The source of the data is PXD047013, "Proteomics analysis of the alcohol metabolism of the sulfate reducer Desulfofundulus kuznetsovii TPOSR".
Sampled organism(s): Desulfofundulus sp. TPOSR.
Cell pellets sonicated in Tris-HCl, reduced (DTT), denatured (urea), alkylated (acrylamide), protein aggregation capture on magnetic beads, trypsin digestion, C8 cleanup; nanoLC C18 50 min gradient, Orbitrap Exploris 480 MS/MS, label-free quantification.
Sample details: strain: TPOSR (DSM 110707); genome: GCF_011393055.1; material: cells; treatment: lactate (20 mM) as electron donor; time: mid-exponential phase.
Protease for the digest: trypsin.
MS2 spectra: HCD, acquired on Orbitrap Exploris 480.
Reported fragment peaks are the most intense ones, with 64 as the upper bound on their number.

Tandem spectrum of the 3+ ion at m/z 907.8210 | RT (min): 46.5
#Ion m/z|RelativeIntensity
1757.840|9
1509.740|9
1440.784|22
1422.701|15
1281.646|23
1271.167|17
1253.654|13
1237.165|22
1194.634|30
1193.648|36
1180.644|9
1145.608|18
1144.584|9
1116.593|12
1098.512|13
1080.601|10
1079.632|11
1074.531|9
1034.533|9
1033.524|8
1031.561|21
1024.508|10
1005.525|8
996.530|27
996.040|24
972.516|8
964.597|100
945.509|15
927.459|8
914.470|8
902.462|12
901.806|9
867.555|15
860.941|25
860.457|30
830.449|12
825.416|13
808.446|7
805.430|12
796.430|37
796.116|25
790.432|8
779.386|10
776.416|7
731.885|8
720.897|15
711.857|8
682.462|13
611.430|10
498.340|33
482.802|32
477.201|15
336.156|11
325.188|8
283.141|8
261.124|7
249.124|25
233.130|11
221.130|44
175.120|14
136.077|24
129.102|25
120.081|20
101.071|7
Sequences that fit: no confident match